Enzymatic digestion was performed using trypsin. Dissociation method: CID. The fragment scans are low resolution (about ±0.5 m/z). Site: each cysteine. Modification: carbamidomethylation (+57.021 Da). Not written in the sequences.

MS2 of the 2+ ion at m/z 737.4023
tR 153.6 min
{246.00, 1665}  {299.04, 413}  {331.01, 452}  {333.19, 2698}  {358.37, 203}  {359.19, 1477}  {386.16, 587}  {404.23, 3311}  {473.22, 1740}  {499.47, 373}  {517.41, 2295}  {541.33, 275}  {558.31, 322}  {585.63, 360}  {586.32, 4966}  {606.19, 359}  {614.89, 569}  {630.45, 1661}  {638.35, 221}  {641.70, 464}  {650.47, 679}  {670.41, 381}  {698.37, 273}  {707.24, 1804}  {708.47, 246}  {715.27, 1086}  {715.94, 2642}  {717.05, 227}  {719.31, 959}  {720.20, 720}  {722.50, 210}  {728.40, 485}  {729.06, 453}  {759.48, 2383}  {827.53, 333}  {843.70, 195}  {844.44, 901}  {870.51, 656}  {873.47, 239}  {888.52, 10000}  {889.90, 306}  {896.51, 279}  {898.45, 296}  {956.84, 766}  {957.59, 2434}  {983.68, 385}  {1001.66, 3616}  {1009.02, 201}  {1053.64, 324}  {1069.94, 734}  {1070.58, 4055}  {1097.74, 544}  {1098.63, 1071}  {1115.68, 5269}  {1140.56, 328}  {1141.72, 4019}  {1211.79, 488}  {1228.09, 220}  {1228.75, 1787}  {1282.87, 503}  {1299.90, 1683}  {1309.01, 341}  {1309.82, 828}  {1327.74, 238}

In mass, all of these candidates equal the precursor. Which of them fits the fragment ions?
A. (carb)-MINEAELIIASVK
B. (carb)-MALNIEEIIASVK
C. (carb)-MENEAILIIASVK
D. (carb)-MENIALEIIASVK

Final answer: B, (carb)-MALNIEEIIASVK. A count of matched b and y ions gives 13 for A, 23 for B, 14 for C and 16 for D.

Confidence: 90%
Fragment matches:
| m/z | ion |
|---|---|
| 246.00 | b2 |
| 333.19 | y3 |
| 359.19 | b3 |
| 404.23 | y4 |
| 473.22 | b4 |
| 517.41 | y5 |
| 586.32 | b5 |
| 614.89 | y11 2+ |
| 630.45 | y6 |
| 650.47 | y12 2+ |
| 698.37 | b6-NH3 |
| 715.27 | b6 |
| 728.40 | prec-H2O 2+ |
| 759.48 | y7 |
| 827.53 | b7-NH3 |
| 844.44 | b7 |
| 870.51 | y8-H2O |
| 888.52 | y8 |
| 957.59 | b8 |
| 983.68 | y9-H2O |
| 1001.66 | y9 |
| 1053.64 | b9-NH3 |
| 1070.58 | b9 |
| 1097.74 | y10-H2O |
| 1098.63 | y10-NH3 |
| 1115.68 | y10 |
| 1141.72 | b10 |
| 1228.75 | y11 |
| 1299.90 | y12 |
| 1309.82 | b12-H2O |
| 1327.74 | b12 |